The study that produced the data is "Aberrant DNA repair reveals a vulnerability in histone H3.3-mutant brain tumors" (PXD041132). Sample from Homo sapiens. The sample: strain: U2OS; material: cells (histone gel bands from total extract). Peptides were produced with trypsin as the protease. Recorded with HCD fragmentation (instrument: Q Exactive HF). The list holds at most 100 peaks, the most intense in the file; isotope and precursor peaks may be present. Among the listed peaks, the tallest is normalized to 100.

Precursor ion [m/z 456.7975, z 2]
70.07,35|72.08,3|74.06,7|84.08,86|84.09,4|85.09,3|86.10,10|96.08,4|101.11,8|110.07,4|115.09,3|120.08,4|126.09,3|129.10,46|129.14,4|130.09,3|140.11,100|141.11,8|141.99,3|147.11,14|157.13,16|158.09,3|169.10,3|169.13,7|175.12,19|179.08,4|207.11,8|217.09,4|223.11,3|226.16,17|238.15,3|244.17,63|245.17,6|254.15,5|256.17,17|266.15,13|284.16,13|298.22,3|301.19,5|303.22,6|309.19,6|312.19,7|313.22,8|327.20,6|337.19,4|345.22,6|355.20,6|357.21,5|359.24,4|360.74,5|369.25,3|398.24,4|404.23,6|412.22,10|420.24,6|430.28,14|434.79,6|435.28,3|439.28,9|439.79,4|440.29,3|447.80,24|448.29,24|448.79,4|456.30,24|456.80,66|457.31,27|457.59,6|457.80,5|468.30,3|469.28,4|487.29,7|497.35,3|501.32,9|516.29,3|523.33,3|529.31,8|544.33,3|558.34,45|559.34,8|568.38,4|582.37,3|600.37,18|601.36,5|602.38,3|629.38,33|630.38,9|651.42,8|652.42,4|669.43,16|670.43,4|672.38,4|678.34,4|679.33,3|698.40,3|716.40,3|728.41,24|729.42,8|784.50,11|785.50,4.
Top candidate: KK[Propionyl]LAATPK
Confidence: likely
Other possibilities: K[Propionyl]KLAATPK - long shot
Protein match: Histone H1.0 (H1-0, P07305); Protein positions: 148-155; Measured neutral mass: 911.580 Da
Fragment assignments, assuming the first:
70.07 → P immonium
74.06 → T immonium
84.08 → K-NH3 immonium
85.09 → K-NH3 immonium isotope
86.10 → L/I immonium
101.11 → a1
129.10 → y1-H2O
130.09 → y1-NH3
147.11 → y1
226.16 → y2-H2O
244.17 → y2
245.17 → y2 isotope
256.17 → int. LAA
313.22 → b2
327.20 → y3-H2O
345.22 → y3
357.21 → int. LAAT
369.25 → int. K[Propionyl]LA
398.24 → y4-H2O
440.29 → int. K[Propionyl]LAA
447.80 → precursor-H2O++
448.29 → precursor-NH3++
456.80 → precursor++
469.28 → y5-H2O
487.29 → y5
497.35 → b4
568.38 → b5
582.37 → y6-H2O
600.37 → y6
651.42 → b6-H2O
652.42 → b6-H2O isotope
669.43 → b6
670.43 → b6 isotope
784.50 → y7
785.50 → y7 isotope